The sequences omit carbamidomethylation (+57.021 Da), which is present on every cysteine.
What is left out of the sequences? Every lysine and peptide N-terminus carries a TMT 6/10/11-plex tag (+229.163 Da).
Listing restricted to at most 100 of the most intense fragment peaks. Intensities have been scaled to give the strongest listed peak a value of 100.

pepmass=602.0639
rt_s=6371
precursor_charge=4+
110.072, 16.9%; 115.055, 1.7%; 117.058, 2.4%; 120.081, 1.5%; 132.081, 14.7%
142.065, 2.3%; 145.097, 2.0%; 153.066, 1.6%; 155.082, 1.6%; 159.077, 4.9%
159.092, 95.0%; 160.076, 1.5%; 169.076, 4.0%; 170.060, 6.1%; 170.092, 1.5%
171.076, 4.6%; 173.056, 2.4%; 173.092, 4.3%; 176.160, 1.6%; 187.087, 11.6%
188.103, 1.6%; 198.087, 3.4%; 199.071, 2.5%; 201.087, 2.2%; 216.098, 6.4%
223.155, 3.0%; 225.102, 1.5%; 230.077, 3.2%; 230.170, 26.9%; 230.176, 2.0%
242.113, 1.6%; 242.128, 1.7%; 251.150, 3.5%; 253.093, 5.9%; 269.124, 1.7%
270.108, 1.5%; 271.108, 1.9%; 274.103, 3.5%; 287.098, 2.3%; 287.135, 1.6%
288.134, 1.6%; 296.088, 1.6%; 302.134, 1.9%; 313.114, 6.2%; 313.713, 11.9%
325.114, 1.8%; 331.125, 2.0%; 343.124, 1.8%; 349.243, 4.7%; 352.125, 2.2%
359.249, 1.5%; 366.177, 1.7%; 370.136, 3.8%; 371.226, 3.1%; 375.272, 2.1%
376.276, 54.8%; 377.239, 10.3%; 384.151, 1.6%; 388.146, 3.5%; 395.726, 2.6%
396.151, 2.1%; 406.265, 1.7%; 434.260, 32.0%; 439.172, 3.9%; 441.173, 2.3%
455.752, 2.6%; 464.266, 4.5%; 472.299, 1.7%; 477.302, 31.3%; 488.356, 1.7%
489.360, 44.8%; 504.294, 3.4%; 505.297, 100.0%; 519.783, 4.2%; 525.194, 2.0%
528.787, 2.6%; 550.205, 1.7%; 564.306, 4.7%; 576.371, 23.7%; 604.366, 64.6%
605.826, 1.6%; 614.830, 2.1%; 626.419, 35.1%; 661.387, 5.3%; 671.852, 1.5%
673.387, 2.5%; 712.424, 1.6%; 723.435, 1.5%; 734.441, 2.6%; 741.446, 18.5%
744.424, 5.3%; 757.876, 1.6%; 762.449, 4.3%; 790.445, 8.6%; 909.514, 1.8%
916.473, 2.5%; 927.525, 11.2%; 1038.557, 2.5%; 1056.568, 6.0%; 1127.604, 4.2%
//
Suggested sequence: FGAVWTGDNTAEWDHLK (confident, 99%)
Calculated mass: 2404.2217 Da; Explained intensity: 86%; Bond coverage: 15 of 16; From protein: Neutral alpha-glucosidase AB (GANAB, Q14697); Location: 611-627
Fragment assignments: 376.276: y1, 489.360: y2, 626.419: y3, 313.713: y3^2, 741.446: y4, 371.226: y4^2, 927.525: y5, 464.266: y5^2, 1056.568: y6, 528.787: y6^2, 1127.604: y7, 564.306: y7^2, 614.830: y8^2, 671.852: y9^2, 757.876: y11^2, 377.239: b1, 434.260: b2, 505.297: b3, 604.366: b4, 790.445: b5, 359.249: y1-17, 723.435: y4-18, 909.514: y5-18, 455.752: y5-17^2, 1038.557: y6-18, 519.783: y6-18^2, 605.826: y8-18^2, 349.243: a1, 406.265: a2, 477.302: a3, 576.371: a4, 762.449: a5, 145.097: internal-TA-28, 155.082: internal-TA-18, 159.077: internal-TG, 173.056: internal-GD, 173.092: internal-TA, 188.103: internal-NT-28, 198.087: internal-NT-18, 201.087: internal-AE, 216.098: internal-NT, 223.155: internal-HL-28, 230.077: internal-DN, 251.150: internal-HL, 253.093: internal-DH, 269.124: internal-NTA-18, 274.103: internal-TGD, 287.098: internal-GDN, 287.135: internal-NTA, 288.134: internal-WT, 302.134: internal-TAE, 313.114: internal-DNT-18, 331.125: internal-DNT, 366.177: internal-DHL, 388.146: internal-TGDN, 439.172: internal-WDH, 110.072: imm. H, 120.081: imm. F, 159.092: imm. W, 230.170: tag ion

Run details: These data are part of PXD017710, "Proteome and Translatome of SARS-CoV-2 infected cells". Sample source (organism): Homo sapiens. Proteolysis was carried out with trypsin. Data were collected with HCD fragmentation on Q Exactive HF.